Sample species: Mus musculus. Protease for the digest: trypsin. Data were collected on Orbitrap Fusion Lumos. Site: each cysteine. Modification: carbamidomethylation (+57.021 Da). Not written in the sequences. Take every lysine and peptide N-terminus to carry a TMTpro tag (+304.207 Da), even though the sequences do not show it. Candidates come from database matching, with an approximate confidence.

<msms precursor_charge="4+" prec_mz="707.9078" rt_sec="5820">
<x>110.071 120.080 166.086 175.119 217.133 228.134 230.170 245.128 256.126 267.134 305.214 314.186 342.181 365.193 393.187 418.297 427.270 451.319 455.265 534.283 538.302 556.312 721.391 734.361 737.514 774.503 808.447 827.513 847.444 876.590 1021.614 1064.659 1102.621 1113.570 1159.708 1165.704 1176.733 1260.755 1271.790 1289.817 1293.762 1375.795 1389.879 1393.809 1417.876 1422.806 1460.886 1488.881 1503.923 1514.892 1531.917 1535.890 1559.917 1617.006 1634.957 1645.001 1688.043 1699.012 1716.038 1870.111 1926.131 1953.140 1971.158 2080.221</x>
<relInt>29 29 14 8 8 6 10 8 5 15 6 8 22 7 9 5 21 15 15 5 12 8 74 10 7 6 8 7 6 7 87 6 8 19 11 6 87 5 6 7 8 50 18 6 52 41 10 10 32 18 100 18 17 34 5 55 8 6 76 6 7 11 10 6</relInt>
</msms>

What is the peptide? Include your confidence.
RKPADLQNLAPGTHPPFITF (very high)

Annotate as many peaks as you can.
166.09 is y1, 267.13 is y2, 721.39 is y6, 1113.57 is y10, 1176.73 is b5, 1289.82 is b6, 1417.88 is b7, 1531.92 is b8, 1645.00 is b9, 1716.04 is b10, 1870.11 is b12, 1971.16 is b13, 876.59 is b2-NH3, 1159.71 is b5-NH3, 1514.89 is b8-NH3, 1699.01 is b10-NH3, 1953.14 is b13-H2O, 1389.88 is a7, 1503.92 is a8, 1617.01 is a9, 1688.04 is a10, 217.13 is int(PF-CO), 228.13 is int(NL), 245.13 is int(PF), 256.13 is int(PGT), 342.18 is int(PPF), 393.19 is int(PGTH), 455.27 is int(PPFI), 556.31 is int(PPFIT), 110.07 is imm. H, 120.08 is imm. F, 305.21 is whole tag

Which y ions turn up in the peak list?
y1, y2, y6 and y10.